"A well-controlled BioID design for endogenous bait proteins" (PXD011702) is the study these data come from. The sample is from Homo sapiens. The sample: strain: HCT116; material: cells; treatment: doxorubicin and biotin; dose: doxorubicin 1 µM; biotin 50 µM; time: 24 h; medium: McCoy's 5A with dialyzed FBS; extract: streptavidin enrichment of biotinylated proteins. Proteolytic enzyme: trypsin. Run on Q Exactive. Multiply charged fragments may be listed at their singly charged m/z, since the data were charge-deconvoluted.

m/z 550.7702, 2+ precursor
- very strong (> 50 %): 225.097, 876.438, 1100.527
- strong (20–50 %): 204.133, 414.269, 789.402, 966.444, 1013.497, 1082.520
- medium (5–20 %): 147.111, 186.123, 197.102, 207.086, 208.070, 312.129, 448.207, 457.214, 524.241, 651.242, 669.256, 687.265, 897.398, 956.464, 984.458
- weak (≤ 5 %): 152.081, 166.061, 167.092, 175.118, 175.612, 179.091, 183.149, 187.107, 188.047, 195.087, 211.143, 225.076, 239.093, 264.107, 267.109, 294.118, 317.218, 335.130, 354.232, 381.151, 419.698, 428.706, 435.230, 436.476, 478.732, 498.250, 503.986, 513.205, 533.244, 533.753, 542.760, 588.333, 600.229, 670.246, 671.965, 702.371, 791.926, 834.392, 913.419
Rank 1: SHSSNSSPIGK
Match probability: 0.99
PTMs: none
Calculated mass: 1099.5258 Da
Share of listed intensity explained: 70%
Bond coverage: 10 of 10
Protein match: Telomere-associated protein RIF1 (RIF1, Q5UIP0)
Protein positions: 2228-2238
Protein's organism: Homo sapiens
Order not fixed by the main ion series: none
Identified fragments: {"147.111": "y1", "183.149": "internal PI-CO", "186.123": "y2-H2O", "187.107": "y2-NH3", "197.102": "a2", "204.133": "y2", "207.086": "b2-H2O", "211.143": "internal PI", "225.097": "b2", "294.118": "b3-H2O", "312.129": "b3", "317.218": "y3", "335.130": "b7-H2O²⁺", "381.151": "b4-H2O", "414.269": "y4", "498.250": "y10-H2O²⁺", "513.205": "b5", "588.333": "y6", "600.229": "b6", "669.256": "b7-H2O", "670.246": "b7-NH3", "687.265": "b7", "702.371": "y7", "789.402": "y8", "876.438": "y9", "897.398": "b9", "1013.497": "y10", "1100.527": "prec"}